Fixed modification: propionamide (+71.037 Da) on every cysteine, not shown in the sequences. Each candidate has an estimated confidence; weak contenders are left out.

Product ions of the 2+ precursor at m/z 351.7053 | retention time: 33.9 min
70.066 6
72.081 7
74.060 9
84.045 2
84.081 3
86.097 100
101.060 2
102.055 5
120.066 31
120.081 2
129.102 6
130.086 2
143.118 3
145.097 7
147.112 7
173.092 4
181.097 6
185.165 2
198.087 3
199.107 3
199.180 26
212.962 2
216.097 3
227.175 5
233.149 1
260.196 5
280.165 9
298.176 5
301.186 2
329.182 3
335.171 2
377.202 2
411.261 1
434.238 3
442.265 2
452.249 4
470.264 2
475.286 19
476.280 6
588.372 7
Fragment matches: {"imm P": 70.07, "imm V": 72.08, "a1": 74.06, "imm L/I": 86.10, "y1-H2O": 102.06, "y1": 120.07, "a2": 145.10, "b2": 173.09, "internal-PT-H2O": 181.10, "internal-PT": 199.11, "y2": 233.15, "internal-PTV-H2O": 280.17, "internal-PTV": 298.18, "internal-PTVI": 411.26, "a5": 442.27, "b5-H2O": 452.25, "b5": 470.26}
Call: TAPTVIT (confidence 90%)
Monoisotopic mass: 701.3960 Da; Error: +0.1 ppm; Explained intensity: 64%; Backbone bonds with an ion: 3 of 6; From protein: Phosphoglucomutase-1 (PGM1, Q08DP0); Position in protein: 556-562; Protein's organism: Bos taurus; Order not shown by the fragments: T1-A2, P3-V5

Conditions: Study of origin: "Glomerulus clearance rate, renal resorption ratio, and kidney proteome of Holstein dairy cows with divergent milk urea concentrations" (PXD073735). This sample is of Bos taurus origin. Conditions of this sample: strain: German Holstein; material: kidney cortex and medulla; medium: total mixed ration, 15% crude protein. Digestion enzyme: trypsin. The peptides were measured on Q Exactive HF.